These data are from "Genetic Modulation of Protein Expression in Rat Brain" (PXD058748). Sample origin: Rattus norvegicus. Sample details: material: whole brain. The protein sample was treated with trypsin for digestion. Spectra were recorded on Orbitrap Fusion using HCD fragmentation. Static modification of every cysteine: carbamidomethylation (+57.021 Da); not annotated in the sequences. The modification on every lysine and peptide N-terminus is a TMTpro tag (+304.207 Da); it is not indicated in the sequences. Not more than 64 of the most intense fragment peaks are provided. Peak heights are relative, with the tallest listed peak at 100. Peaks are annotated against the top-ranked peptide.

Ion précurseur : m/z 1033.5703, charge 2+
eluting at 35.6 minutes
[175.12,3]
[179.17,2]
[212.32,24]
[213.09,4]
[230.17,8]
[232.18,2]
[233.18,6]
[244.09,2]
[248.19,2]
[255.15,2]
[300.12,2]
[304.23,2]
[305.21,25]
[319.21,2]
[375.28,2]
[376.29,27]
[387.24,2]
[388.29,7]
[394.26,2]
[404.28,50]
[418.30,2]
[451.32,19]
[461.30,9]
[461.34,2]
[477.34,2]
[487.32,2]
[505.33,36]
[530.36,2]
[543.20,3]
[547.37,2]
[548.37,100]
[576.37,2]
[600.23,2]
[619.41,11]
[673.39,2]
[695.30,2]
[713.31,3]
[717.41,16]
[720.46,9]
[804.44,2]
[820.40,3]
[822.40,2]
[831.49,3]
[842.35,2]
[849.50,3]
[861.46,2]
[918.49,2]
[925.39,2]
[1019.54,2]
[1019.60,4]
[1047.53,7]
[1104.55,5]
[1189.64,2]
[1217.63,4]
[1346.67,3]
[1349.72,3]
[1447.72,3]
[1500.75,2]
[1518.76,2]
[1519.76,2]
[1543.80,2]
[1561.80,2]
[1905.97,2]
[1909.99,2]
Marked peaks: 213.09 int. PD, 244.09 int. GGE, 300.12 int. PDS, 305.21 tag ion, 376.29 a1, 404.28 b1, 451.32 y1, 477.34 a2, 487.32 b2-H2O, 505.33 b2, 530.36 y2-H2O, 543.20 int. PDSGGE, 548.37 y2, 619.41 y3, 717.41 b4, 720.46 y4, 804.44 b5, 831.49 y5-H2O, 849.50 y5, 861.46 b6, 918.49 b7, 1019.54 a8, 1019.60 y7, 1047.53 b8, 1104.55 b9, 1189.64 a10, 1217.63 b10, 1346.67 b11, 1349.72 y11, 1447.72 b12, 1500.75 b13-H2O, 1518.76 b13, 1519.76 b13 isotope, 1543.80 y13-H2O, 1561.80 y13
Sequence: VTPDSGGEGLETAPK
Reliability: near certain, 99%
Competing matches: none
PTMs: only the fixed ones
Molecular formula: C77[13C]14H150N18[15N]4O31
Mass error: +3.5 ppm
Matched intensity: 78%
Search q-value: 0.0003
Order not shown by the fragments: P3-D4